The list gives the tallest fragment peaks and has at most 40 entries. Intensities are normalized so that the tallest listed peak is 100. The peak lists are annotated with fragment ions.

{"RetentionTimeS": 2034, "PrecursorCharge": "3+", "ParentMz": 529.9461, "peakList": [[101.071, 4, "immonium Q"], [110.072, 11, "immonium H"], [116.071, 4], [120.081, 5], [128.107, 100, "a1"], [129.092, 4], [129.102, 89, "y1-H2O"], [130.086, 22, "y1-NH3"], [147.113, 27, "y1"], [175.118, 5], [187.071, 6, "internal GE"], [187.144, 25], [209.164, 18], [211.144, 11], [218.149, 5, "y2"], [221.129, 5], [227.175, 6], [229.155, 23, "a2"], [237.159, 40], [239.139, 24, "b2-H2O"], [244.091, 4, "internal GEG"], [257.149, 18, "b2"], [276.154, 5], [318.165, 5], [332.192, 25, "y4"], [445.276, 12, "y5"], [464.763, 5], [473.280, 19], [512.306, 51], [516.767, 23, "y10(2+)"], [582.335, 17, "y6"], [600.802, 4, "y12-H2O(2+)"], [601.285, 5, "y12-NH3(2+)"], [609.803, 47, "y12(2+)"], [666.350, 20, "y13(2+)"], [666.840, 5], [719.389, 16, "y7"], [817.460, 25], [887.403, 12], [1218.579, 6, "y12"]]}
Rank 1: (+42.01)-LTIGEGQQHHLGGAK (fairly confident)
PTMs: acetylation on the N-terminus
Formula: C68H110N22O22
Precursor error: -0.0 ppm
Share of listed intensity explained: 67%
Cleavages seen: 9 of 14
Observed mass: 1586.816 Da

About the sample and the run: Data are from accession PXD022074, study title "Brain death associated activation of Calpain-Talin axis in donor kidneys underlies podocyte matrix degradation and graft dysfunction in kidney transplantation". Material from Homo sapiens was analysed. The sample: run type: fraction series; material: kidney cortex biopsy, pooled; fraction: gel slice 14. Proteins were subjected to digestion with trypsin. Instrument used: Q Exactive HF.